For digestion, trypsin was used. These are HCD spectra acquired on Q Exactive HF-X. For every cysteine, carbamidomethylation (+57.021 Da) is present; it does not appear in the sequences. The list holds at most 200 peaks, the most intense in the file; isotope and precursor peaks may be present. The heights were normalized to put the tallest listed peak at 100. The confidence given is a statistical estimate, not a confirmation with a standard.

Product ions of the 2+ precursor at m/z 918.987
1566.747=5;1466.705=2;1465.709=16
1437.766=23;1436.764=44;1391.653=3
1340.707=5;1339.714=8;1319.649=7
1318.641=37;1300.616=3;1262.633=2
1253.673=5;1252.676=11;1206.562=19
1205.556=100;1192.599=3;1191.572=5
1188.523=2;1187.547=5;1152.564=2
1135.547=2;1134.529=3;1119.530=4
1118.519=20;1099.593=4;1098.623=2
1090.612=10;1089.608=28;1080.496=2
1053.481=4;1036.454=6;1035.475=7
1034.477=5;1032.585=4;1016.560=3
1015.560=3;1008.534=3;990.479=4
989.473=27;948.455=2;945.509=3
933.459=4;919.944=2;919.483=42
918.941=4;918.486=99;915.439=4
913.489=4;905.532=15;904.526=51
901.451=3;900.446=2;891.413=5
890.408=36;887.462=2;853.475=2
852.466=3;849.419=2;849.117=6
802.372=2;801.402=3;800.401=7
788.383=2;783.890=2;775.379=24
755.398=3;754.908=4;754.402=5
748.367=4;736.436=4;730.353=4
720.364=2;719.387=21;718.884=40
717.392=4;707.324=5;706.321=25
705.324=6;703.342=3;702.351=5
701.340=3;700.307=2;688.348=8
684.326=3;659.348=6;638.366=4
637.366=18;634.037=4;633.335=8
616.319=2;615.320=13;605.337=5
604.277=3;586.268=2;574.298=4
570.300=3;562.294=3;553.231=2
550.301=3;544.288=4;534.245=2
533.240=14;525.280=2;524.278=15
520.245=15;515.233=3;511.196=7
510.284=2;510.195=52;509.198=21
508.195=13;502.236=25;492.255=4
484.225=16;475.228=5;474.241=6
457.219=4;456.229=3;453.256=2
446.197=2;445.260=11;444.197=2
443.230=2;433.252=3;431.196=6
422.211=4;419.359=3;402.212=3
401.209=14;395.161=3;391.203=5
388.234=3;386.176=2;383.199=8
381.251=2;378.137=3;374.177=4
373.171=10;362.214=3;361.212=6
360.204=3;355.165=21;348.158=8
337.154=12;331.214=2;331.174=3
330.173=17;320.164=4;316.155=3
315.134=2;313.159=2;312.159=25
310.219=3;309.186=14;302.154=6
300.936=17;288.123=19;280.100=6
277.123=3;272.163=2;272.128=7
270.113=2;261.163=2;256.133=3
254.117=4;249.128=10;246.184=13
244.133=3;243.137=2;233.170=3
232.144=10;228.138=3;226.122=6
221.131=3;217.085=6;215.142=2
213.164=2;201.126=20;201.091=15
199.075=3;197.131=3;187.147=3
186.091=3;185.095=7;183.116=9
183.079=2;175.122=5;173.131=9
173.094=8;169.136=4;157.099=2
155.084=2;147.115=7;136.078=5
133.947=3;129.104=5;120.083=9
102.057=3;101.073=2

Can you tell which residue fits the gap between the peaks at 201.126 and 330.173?
The gap is 129.047, which matches glutamate (E), residue mass 129.043.

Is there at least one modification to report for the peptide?
No.

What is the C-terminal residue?
It is lysine (K).

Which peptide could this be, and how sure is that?
LSEAPSYGQPAVIYDVK
Certainty: 99%

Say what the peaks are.
147.12 → y1+
246.18 → y2+
361.21 → y3+
524.28 → y4+
637.37 → y5+
736.44 → y6+
904.53 → y8+
1032.59 → y9+
1089.61 → y10+
1252.68 → y11+
1339.71 → y12+
1436.76 → y13+
718.88 → y13++
754.40 → y14++
201.13 → b2+
330.17 → b3+
401.21 → b4+
748.37 → b7+
129.10 → y1-H2O+
1015.56 → y9-NH3+
183.12 → b2-H2O+
312.16 → b3-H2O+
383.20 → b4-H2O+
730.35 → b7-H2O+
915.44 → b9-H2O+
173.13 → a2+
256.13 → int(APS)
270.11 → int(SEA-H2O)
288.12 → int(SEA)
348.16 → int(PSY)
533.24 → int(PSYGQ)
659.35 → int(PAVIYD)
101.07 → imm(Q)
102.06 → imm(E)
136.08 → imm(Y)
331.17 → b3+ isotope
362.21 → y3+ isotope
402.21 → b4+ isotope
525.28 → y4+ isotope
534.25 → int(PSYGQ) isotope
638.37 → y5+ isotope
719.39 → y13++ isotope
754.91 → y14++ isotope
905.53 → y8+ isotope
1016.56 → y9-NH3+ isotope
1090.61 → y10+ isotope
1253.67 → y11+ isotope
1340.71 → y12+ isotope
1437.77 → y13+ isotope
Looks chimeric with: EAATFISEVDSNEGGVGR/2 at m/z 919.44, with y1+ 175.12, b2+ 201.09, y2+ 232.14, b3+ 272.13, y3+ 331.21, y4+ 388.23, y5+ 445.26, b5+ 520.25, y6+ 574.30, b6+ 633.34, y7+ 688.35, b7+ 720.36, y8+ 775.38, y9+ 890.41, y10+ 989.47, y11+ 1118.52, y12+ 1205.56, y13+ 1318.64, y14+ 1465.71